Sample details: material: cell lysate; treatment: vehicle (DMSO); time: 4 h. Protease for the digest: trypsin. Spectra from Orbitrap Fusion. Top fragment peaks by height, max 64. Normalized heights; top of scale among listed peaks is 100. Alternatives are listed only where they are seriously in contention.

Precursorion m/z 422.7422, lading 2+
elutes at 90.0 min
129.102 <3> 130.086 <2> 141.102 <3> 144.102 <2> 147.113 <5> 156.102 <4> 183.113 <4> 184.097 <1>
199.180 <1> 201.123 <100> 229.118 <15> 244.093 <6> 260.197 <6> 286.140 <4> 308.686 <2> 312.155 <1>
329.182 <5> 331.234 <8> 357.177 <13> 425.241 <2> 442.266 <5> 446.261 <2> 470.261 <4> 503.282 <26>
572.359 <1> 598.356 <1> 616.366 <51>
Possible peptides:
#1 DIIGDALK - firm, 99%
PTMs: none; Calculated mass: 843.4702 Da; Precursor error: -0.4 ppm; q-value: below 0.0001; Measured neutral mass: 843.470 Da; Order taken from the database: D1-I2
Explained peaks:
129.102 <3>[y1-H2O] 130.086 <2>[y1-NH3] 141.102 <3>[?] 144.102 <2>[?] 147.113 <5>[y1] 156.102 <4>[?] 183.113 <4>[?] 184.097 <1>[?]
199.180 <1>[?] 201.123 <100>[a2] 229.118 <15>[b2] 244.093 <6>[GDA internal] 260.197 <6>[y2] 286.140 <4>[IGD internal] 308.686 <2>[y6 2+] 312.155 <1>[?]
329.182 <5>[?] 331.234 <8>[y3] 357.177 <13>[IGDA internal] 425.241 <2>[?] 442.266 <5>[?] 446.261 <2>[y4] 470.261 <4>[?] 503.282 <26>[y5]
572.359 <1>[?] 598.356 <1>[y6-H2O] 616.366 <51>[y6]